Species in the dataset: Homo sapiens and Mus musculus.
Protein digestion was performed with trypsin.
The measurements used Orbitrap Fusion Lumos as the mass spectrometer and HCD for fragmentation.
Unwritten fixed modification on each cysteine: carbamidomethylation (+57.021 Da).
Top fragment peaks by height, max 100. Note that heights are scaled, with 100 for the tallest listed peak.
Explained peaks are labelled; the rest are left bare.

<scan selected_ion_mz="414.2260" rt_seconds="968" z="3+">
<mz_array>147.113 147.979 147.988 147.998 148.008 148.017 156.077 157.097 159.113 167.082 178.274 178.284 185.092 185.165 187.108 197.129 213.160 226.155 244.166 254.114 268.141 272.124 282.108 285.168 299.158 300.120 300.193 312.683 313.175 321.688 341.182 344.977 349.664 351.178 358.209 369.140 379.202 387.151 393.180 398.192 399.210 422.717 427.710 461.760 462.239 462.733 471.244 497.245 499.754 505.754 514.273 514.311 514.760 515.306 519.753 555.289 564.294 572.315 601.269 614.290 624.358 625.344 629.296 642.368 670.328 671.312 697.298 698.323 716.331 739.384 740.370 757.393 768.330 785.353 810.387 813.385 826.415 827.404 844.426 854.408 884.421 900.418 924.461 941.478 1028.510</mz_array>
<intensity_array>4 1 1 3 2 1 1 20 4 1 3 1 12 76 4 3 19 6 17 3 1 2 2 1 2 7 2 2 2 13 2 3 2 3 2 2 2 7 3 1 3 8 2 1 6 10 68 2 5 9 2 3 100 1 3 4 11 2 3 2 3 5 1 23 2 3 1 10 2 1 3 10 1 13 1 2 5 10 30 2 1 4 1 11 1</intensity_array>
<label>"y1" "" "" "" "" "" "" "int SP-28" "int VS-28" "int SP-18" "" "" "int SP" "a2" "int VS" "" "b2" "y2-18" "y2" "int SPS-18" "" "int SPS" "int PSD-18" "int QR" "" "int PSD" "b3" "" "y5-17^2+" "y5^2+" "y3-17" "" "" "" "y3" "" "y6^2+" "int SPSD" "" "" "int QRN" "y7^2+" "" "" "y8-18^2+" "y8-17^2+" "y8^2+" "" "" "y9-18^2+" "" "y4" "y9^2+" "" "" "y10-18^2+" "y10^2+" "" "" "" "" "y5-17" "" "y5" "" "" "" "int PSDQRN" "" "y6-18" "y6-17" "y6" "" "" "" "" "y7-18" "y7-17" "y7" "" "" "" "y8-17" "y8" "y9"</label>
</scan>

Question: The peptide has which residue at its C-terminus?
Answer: Lysine (K).

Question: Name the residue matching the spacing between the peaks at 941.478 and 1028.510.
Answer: Gap: 87.032 | Match: serine (S) | Residue mass: 87.032

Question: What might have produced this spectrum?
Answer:
- LVSPSDQRNPK 99%